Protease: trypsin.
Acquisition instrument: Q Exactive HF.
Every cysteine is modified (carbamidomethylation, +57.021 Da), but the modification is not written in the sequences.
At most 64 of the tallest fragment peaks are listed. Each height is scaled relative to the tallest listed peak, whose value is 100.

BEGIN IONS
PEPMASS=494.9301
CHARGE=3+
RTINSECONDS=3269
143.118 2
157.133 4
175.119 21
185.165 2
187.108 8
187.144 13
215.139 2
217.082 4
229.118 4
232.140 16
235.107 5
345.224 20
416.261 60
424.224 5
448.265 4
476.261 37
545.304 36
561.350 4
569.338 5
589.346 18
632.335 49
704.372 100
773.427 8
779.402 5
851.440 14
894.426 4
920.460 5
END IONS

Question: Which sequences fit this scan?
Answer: RGVYLDFSEAIGR [firm, 99%]

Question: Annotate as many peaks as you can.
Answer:
mz,ion
175.119,y1+
217.082,int SE
229.118,int LD
232.140,y2+
235.107,int FS
345.224,y3+
416.261,y4+
448.265,a4+
476.261,b4+
545.304,y5+
561.350,a5+
589.346,b5+
632.335,y6+
704.372,b6+
779.402,y7+
851.440,b7+
894.426,y8+
920.460,b8-H2O+

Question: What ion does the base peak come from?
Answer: The annotation at m/z 704.372 is b6+, which stands for the first 6 residues (RGVYLD), charge 1+.

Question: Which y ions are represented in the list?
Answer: y1, y2, y3, y4, y5, y6, y7 and y8.